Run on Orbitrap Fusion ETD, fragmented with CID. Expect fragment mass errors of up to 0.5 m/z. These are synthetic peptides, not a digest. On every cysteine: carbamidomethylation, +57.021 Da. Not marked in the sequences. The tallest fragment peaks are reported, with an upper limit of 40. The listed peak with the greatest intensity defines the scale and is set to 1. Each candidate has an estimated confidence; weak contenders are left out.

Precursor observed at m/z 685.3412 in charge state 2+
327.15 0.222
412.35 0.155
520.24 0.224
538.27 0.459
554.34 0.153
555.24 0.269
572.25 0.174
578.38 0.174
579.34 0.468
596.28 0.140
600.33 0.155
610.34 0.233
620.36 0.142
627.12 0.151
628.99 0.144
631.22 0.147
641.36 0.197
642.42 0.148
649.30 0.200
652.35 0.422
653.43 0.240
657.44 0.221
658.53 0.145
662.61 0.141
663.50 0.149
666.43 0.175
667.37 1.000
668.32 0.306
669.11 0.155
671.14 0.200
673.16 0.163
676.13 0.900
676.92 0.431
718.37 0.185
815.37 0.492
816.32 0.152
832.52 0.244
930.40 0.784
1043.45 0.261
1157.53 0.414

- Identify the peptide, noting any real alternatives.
  - VLNLDYNPLGDH [99%]

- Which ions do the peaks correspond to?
  327.15 b3, 412.35 a4, 520.24 y5-H2O, 538.27 y5, 555.24 b5, 579.34 y10^2, 652.35 y6, 676.13 parent-H2O^2, 718.37 b6, 815.37 y7, 816.32 y7 13C, 832.52 b7, 930.40 y8, 1043.45 y9, 1157.53 y10

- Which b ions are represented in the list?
  b3, b5, b6 and b7.

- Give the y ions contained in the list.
  y5, y6, y7, y8, y9 and y10.

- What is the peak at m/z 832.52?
  Assignment for m/z 832.52: b7, i.e. the first 7 residues (VLNLDYN), charge 1+.